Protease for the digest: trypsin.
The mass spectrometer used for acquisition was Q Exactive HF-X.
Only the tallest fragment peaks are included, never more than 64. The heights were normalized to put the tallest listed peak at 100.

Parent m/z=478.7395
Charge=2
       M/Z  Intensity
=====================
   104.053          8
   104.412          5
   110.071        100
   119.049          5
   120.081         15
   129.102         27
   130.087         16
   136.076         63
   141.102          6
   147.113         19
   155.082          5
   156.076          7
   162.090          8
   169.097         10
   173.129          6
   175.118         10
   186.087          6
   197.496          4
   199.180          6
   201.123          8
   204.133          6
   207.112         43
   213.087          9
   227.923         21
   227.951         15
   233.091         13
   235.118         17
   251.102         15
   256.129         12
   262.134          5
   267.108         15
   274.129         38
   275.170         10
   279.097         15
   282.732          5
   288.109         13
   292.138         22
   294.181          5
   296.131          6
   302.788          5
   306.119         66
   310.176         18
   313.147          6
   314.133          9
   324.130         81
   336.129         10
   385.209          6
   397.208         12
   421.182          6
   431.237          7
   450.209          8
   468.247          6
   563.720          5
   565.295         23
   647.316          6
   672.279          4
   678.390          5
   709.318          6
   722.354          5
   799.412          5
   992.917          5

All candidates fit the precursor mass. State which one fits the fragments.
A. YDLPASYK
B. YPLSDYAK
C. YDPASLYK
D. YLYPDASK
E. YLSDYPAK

Result: A, YDLPASYK. Matched b and y ions: 8 for A, 3 for B, 6 for C, 2 for D and 2 for E.

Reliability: 99%
Peaks accounted for:
136.076,imm. Y
129.102,y1-H2O
565.295,y5
147.113,y1
310.176,y2
130.087,y1-NH3
279.097,b2
251.102,a2
256.129,int(PAS)
397.208,y3
468.247,y4
647.316,b6
678.390,y6